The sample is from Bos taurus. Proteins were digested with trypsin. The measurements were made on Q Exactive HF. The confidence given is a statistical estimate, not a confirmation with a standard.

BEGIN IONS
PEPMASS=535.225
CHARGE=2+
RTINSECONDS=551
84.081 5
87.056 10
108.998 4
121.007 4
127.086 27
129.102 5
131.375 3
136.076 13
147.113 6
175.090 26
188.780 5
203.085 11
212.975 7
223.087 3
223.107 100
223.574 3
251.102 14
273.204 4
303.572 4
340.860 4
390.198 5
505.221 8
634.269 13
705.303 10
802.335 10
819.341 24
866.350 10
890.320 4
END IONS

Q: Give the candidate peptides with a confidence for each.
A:
1) SYNAEDNEK | 99%

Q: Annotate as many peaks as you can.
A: 84.081: immonium K-NH3, 87.056: immonium N, 129.102: y1-H2O, 136.076: immonium Y, 147.113: y1, 223.107: a2, 251.102: b2, 390.198: y3, 505.221: y4, 634.269: y5, 705.303: y6, 819.341: y7

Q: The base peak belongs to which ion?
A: It is a2 at m/z 223.107: the first 2 residues (SY), charge 1+, minus CO.